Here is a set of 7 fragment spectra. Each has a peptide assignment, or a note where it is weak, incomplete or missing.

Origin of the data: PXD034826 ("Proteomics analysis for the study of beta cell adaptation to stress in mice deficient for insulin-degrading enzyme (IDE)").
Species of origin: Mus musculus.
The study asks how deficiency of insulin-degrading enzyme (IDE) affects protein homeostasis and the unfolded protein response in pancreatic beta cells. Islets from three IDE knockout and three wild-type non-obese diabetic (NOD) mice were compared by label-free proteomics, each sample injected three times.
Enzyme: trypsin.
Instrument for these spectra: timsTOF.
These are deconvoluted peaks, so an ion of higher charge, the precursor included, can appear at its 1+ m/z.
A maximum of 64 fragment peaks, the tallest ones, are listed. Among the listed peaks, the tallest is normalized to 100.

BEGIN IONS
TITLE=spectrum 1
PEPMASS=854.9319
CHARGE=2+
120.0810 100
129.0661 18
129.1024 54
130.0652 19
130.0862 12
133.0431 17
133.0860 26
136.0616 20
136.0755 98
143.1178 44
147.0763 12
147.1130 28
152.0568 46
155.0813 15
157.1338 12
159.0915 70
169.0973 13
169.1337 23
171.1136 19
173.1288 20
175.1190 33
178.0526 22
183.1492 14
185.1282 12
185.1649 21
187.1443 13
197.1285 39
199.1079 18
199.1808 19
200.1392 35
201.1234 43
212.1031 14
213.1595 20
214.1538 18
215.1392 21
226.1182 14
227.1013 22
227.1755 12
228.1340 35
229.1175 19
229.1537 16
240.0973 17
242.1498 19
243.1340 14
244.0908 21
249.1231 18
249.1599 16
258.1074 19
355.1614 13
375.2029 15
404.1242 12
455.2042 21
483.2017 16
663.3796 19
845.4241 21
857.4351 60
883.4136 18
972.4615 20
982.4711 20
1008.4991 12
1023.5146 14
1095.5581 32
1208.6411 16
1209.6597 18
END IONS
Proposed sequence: EQGWLLVDLSEEYK
P(correct): 0.75
Lower-ranked matches: none found
Ion assignments:
147.1130: y1
883.4136: y7
982.4711: y8
1095.5581: y9
1208.6411: y10
258.1074: b2
129.1024: y1-18
130.0862: y1-17
240.0973: b2-18
483.2017: b4-18
136.0755: immonium Y
159.0915: immonium W

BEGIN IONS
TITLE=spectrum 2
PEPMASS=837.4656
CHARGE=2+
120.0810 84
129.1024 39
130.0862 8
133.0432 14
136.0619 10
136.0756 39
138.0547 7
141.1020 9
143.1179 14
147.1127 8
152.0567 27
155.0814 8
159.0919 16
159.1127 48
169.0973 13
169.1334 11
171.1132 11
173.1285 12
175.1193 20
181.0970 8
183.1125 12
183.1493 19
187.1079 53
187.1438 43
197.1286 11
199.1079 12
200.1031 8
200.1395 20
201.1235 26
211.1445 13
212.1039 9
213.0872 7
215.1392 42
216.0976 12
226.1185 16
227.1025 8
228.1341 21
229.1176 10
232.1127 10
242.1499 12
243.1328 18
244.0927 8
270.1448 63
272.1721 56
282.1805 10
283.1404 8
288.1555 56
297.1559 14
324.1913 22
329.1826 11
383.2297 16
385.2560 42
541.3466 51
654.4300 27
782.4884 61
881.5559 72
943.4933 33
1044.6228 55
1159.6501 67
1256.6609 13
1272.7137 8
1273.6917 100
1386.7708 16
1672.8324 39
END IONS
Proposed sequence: SVTLNN(deam)YVQLGVLPR
P(correct): 0.98
Lower-ranked matches: none found
Modified residues: deamidation on N6 | Monoisotopic mass: 1672.9148 Da | Species: Mus musculus
Ion assignments:
175.1193: y1
272.1721: y2
385.2560: y3
541.3466: y5
654.4300: y6
782.4884: y7
881.5559: y8
1044.6228: y9
1159.6501: y10
1273.6917: y11
1386.7708: y12
187.1079: b2
288.1555: b3
1256.6609: y11-17
169.0973: b2-18
270.1448: b3-18
383.2297: b4-18
159.1127: a2
143.1179: int LG-28
171.1132: int LG
173.1285: int VT-28
183.1125: int VT-18
183.1493: int LP-28
187.1438: int TL-28
197.1286: int TL-18
200.1395: int LN-28
201.1235: int VT
211.1445: int LP
215.1392: int TL
228.1341: int LN
242.1499: int QL
329.1826: int TLN
136.0756: immonium Y

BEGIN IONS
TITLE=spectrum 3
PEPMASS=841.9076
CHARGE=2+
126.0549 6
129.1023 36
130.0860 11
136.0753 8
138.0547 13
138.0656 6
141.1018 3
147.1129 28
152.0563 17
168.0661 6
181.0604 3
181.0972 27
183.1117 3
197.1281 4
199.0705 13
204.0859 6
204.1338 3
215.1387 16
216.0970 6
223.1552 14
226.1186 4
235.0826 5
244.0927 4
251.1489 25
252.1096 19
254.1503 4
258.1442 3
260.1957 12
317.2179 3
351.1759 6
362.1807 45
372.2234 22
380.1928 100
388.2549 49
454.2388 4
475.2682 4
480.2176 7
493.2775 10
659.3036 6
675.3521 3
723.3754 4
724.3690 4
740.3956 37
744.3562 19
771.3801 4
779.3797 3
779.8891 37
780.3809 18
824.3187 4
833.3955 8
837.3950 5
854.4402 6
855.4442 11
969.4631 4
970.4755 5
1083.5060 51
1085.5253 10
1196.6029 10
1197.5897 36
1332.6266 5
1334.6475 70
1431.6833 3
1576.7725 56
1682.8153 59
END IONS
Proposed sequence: no reliable match

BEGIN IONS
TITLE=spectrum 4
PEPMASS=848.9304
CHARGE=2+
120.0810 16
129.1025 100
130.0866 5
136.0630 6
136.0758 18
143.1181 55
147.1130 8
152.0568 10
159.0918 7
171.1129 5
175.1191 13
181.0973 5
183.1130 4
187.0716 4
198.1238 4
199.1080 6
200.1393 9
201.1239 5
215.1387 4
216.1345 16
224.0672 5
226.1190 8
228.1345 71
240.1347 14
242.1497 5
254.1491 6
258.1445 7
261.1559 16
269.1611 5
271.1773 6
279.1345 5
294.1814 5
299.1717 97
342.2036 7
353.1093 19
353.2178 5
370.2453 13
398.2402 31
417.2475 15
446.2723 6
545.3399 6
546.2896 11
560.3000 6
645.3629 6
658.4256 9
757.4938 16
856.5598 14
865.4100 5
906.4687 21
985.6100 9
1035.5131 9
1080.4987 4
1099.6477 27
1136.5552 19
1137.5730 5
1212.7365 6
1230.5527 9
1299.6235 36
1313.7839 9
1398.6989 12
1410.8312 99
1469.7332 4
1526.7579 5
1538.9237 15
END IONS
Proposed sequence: GAPAVYSEKVMHMFK isolated at M+2
P(correct): 0.75
Lower-ranked matches: none found
Ion assignments:
147.1130: y1
294.1814: y2
1136.5552: y9
1299.6235: y10
1398.6989: y11
1469.7332: y12
226.1190: b3
129.1025: y1-18
130.0866: y1-17
198.1238: a3
120.0810: immonium F
136.0758: immonium Y

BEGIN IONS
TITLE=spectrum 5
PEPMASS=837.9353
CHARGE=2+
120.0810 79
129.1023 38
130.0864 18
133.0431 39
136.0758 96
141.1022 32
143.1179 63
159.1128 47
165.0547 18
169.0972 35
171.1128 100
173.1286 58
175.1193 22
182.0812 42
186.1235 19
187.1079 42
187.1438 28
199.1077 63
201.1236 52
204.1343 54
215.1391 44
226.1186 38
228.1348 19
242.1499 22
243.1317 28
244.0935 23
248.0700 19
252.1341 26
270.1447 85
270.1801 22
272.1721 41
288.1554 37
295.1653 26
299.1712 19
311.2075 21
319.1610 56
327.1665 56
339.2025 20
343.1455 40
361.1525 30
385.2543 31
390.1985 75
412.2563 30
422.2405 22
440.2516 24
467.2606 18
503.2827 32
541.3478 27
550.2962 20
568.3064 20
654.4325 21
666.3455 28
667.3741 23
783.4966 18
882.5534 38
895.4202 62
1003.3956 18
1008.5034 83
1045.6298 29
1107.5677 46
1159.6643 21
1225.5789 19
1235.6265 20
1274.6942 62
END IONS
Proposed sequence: TPAGLQVLNDYLADK(cam)
P(correct): 0.55
Lower-ranked matches: TPAGLQVLNDYLAD(cam)K (0.15)
The fragments leave the site open.
Ion assignments (top candidate):
204.1343: y1
319.1610: y2
390.1985: y3
503.2827: y4
666.3455: y5
895.4202: y7
1008.5034: y8
1107.5677: y9
1235.6265: y10
199.1077: b2
270.1447: b3
327.1665: b4
440.2516: b5
568.3064: b6
667.3741: b7
186.1235: y1-18
187.1079: y1-17
252.1341: b3-18
422.2405: b5-18
550.2962: b6-18
171.1128: a2
242.1499: a3
299.1712: a4
412.2563: a5
141.1022: int PA-28
169.0972: int PA
226.1186: int PAG
228.1348: int QV
339.2025: int PAGL
467.2606: int PAGLQ
136.0758: immonium Y

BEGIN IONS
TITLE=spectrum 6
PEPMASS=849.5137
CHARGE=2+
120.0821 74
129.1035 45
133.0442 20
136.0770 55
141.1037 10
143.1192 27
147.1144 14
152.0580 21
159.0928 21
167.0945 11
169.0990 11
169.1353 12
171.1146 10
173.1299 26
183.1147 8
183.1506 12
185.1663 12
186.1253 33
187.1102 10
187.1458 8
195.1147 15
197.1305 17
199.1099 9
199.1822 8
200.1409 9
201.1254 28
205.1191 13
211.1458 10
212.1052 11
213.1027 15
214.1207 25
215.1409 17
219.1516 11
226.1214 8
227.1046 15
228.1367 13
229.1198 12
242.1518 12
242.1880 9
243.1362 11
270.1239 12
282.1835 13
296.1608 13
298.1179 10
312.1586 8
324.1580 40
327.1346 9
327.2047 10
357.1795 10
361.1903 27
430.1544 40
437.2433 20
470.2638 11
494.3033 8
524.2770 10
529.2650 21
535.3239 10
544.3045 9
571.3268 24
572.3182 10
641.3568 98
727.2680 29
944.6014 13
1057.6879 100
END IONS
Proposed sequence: KPPVLQPLALPPELSV
P(correct): 0.75
Lower-ranked matches: none found
Ion assignments:
205.1191: y2
544.3045: y5
641.3568: y6
944.6014: b9
1057.6879: b10
187.1102: y2-18

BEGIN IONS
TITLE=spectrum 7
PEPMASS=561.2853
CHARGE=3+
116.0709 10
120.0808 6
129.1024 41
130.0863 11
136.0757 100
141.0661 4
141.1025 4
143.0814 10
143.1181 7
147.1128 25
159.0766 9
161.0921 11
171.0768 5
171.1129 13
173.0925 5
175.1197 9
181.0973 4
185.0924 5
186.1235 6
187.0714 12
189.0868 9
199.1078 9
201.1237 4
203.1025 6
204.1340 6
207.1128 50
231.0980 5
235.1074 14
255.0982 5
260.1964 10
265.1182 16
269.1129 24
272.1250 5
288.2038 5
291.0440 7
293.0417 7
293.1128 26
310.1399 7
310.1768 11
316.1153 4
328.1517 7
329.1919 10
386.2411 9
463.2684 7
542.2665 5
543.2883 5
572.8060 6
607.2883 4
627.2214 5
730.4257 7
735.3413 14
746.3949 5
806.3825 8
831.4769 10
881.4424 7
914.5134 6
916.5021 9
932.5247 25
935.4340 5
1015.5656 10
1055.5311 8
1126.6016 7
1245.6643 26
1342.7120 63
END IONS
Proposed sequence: AAAAAAATAAWTGTTFTK
P(correct): 0.35
Lower-ranked matches: ILSEFREEMERNK isolated at M+1 (0.05)
Another sequence also explains some of the peaks.
Ion assignments (top candidate):
147.1128: y1
542.2665: y10^2
143.0814: b2
129.1024: y1-18
130.0863: y1-17
116.0709: y2-17^2
186.1235: a3
120.0808: immonium F